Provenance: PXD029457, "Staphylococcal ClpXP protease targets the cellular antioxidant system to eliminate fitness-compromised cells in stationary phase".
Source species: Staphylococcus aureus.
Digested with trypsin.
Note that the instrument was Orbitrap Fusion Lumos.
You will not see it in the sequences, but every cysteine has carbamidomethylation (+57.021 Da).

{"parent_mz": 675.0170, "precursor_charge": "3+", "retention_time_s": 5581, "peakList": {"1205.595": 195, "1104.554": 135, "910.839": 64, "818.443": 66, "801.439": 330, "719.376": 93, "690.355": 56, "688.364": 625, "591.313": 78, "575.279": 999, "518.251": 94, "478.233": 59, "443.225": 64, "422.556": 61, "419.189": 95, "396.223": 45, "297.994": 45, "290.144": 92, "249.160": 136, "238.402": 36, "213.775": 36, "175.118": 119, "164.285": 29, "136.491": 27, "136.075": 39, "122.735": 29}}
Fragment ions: 136.08 imm Y, 175.12 y1, 249.16 a2, 290.14 y2, 419.19 y3, 443.23 int SNIQ, 478.23 b4, 518.25 y4, 575.28 y5, 591.31 b5, 688.36 y6, 719.38 b6, 801.44 y7, 818.44 b7, 1104.55 y10, 1205.60 y11
Suggested sequence: YISNIQVTSSEILGVEDR 0.99
PTMs: none
Calculated monoisotopic mass: 2022.0269 Da
Mass error: +1.1 ppm
Intensity explained: 88%
Bonds covered: 12 of 17
Precursor neutral mass: 2022.029 Da
Order taken from the database: Y1-N4, S9-E11